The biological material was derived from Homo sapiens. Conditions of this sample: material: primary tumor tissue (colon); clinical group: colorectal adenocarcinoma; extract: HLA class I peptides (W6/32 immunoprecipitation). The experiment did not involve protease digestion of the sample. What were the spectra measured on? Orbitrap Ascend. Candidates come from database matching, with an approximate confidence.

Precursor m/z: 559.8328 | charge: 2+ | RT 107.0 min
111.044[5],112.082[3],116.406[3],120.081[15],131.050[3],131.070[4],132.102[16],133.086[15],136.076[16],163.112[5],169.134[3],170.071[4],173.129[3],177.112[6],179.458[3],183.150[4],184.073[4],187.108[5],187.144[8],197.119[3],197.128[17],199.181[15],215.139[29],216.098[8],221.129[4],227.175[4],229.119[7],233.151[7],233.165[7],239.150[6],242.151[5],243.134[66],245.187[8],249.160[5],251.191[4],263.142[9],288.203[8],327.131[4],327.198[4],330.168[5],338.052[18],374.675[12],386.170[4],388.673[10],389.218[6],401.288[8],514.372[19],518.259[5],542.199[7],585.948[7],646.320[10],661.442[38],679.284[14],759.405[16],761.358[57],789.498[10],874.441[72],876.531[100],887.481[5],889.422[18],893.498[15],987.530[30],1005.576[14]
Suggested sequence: LESQFILRL [99%]
Modifications: none
Elemental formula: C52H87N13O14
Monoisotopic mass: 1117.6495 Da
Bonds covered: 8 of 8
From protein: Transcription initiation factor TFIID subunit 7 (TAF7, Q15545)
Residues: 12-20
Species: Homo sapiens
Fragment matches:
111.044[5] "?",112.082[3] "?",116.406[3] "?",120.081[15] "imm F",131.050[3] "?",131.070[4] "?",132.102[16] "y1",133.086[15] "?",136.076[16] "?",163.112[5] "?",169.134[3] "?",170.071[4] "?",173.129[3] "?",177.112[6] "?",179.458[3] "?",183.150[4] "?",184.073[4] "?",187.108[5] "?",187.144[8] "?",197.119[3] "?",197.128[17] "?",199.181[15] "?",215.139[29] "a2",216.098[8] "?",221.129[4] "?",227.175[4] "?",229.119[7] "?",233.151[7] "?",233.165[7] "?",239.150[6] "?",242.151[5] "?",243.134[66] "b2",245.187[8] "?",249.160[5] "?",251.191[4] "?",263.142[9] "?",288.203[8] "y2",327.131[4] "?",327.198[4] "?",330.168[5] "b3",338.052[18] "?",374.675[12] "?",386.170[4] "?",388.673[10] "?",389.218[6] "int(QFI)",401.288[8] "y3",514.372[19] "y4",518.259[5] "?",542.199[7] "?",585.948[7] "?",646.320[10] "?",661.442[38] "y5",679.284[14] "?",759.405[16] "?",761.358[57] "?",789.498[10] "y6",874.441[72] "?",876.531[100] "y7",887.481[5] "?",889.422[18] "?",893.498[15] "?",987.530[30] "?",1005.576[14] "y8"